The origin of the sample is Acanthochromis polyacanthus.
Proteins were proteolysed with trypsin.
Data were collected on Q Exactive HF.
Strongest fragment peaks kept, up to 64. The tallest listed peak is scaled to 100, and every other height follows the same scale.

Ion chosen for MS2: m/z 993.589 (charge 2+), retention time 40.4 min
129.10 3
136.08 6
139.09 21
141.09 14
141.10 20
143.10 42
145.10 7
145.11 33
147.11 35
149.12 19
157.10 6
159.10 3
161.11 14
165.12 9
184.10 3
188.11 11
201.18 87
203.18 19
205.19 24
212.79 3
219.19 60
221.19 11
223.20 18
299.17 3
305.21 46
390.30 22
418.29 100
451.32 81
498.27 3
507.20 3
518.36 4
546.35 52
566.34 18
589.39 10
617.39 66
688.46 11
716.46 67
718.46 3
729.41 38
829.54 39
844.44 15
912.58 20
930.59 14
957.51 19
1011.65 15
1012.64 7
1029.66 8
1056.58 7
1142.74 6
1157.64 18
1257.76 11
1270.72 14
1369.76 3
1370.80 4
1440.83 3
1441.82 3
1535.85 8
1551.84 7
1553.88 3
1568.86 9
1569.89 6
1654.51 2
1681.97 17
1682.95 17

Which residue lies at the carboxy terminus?
It is lysine (K).

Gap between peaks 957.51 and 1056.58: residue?
That is a gap of 99.07, so it matches valine (V) (residue mass 99.07).

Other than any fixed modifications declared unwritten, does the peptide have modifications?
Yes. Present: an iTRAQ 8-plex tag on the N-terminus and an iTRAQ 8-plex tag on K12.

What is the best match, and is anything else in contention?
(itraq8)-IQAVITVLDYDK(itraq8)
How sure: confident, 99%

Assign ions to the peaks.
m/z 136.08: imm. Y
m/z 299.17: int QAV
m/z 305.21: intact tag
m/z 390.30: a1
m/z 418.29: b1
m/z 451.32: y1
m/z 518.36: a2
m/z 546.35: b2
m/z 566.34: y2
m/z 589.39: a3
m/z 617.39: b3
m/z 688.46: a4
m/z 716.46: b4
m/z 729.41: y3
m/z 829.54: b5
m/z 844.44: y4
m/z 912.58: b6-H2O
m/z 930.59: b6
m/z 957.51: y5
m/z 1011.65: b7-H2O
m/z 1012.64: b7-NH3
m/z 1029.66: b7
m/z 1056.58: y6
m/z 1142.74: b8
m/z 1157.64: y7
m/z 1257.76: b9
m/z 1270.72: y8
m/z 1440.83: y10
m/z 1441.82: y10 isotope
m/z 1535.85: b11
m/z 1551.84: y11-NH3
m/z 1568.86: y11

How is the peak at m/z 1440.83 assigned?
That peak, m/z 1440.83, is y10: the last 10 residues (AVITVLDYDK), charge 1+.